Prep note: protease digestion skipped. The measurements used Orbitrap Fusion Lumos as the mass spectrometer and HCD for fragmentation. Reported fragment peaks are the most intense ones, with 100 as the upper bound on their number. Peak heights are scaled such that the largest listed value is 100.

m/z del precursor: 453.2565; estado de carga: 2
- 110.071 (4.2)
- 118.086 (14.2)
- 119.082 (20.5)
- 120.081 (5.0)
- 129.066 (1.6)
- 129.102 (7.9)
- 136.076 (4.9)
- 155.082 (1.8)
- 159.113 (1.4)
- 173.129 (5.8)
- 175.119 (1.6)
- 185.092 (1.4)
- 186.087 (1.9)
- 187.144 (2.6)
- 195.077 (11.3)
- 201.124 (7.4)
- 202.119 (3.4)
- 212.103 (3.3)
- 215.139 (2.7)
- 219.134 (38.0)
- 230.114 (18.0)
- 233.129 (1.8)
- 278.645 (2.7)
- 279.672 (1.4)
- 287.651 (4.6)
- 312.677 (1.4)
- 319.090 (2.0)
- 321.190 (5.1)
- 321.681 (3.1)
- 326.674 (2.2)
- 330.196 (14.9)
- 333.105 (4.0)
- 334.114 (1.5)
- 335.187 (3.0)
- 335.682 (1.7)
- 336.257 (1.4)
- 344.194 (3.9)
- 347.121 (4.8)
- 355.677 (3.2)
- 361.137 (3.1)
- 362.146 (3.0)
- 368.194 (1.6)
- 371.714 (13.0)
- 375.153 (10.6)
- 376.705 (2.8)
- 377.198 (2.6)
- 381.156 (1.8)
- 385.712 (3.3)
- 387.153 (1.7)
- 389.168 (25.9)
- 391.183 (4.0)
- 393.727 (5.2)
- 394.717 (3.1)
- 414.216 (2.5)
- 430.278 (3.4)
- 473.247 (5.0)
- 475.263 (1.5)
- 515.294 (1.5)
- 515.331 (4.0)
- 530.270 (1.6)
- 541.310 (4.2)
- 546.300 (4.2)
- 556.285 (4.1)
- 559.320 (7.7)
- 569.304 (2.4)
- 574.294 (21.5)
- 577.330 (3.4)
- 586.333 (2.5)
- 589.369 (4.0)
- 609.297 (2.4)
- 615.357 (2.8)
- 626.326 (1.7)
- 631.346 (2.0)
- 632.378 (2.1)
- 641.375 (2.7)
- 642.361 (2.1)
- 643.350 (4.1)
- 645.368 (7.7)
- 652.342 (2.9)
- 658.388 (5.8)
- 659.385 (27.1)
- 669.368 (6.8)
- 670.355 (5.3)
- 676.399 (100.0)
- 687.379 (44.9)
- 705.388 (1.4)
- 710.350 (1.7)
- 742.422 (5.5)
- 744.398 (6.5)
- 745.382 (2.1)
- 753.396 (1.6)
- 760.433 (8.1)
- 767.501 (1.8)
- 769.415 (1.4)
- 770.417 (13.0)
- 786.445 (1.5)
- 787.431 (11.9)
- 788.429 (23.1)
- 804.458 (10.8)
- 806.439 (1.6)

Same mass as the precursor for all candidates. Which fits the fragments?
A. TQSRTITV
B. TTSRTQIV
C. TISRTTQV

A

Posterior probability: 0.99
Peaks accounted for: [(118.086, "y1"), (219.134, "y2"), (589.369, "y5"), (676.399, "y6"), (804.458, "y7"), (230.114, "b2"), (473.247, "b4"), (574.294, "b5"), (287.651, "b5^2"), (687.379, "b6"), (344.194, "b6^2"), (788.429, "b7"), (394.717, "b7^2"), (201.124, "y2-H2O"), (658.388, "y6-H2O"), (786.445, "y7-H2O"), (787.431, "y7-NH3"), (393.727, "y7-H2O^2"), (212.103, "b2-H2O"), (556.285, "b5-H2O"), (278.645, "b5-H2O^2"), (669.368, "b6-H2O"), (670.355, "b6-NH3"), (335.187, "b6-H2O^2"), (335.682, "b6-NH3^2"), (770.417, "b7-H2O"), (385.712, "b7-H2O^2"), (202.119, "a2"), (546.300, "a5"), (659.385, "a6"), (760.433, "a7"), (187.144, "internal TI-CO"), (215.139, "internal TI")]